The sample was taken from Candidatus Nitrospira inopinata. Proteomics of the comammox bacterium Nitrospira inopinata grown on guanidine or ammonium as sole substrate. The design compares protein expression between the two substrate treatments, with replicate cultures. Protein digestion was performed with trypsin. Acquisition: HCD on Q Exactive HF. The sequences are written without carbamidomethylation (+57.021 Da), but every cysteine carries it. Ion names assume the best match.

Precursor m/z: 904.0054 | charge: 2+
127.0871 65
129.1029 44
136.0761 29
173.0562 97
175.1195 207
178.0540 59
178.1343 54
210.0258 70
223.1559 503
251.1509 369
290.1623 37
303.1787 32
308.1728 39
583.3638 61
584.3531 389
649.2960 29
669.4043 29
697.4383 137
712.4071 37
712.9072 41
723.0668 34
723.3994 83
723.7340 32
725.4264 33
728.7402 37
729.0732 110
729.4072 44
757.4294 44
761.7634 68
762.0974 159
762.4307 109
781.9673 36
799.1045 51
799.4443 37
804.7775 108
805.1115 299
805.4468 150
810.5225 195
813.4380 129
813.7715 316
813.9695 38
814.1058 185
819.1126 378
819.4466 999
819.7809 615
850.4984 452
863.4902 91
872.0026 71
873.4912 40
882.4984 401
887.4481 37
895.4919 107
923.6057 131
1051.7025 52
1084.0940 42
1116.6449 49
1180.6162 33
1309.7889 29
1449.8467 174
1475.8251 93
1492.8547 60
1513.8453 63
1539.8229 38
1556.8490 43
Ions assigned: no ion series assigned
Call: unidentified
Neutral mass: 1805.996 Da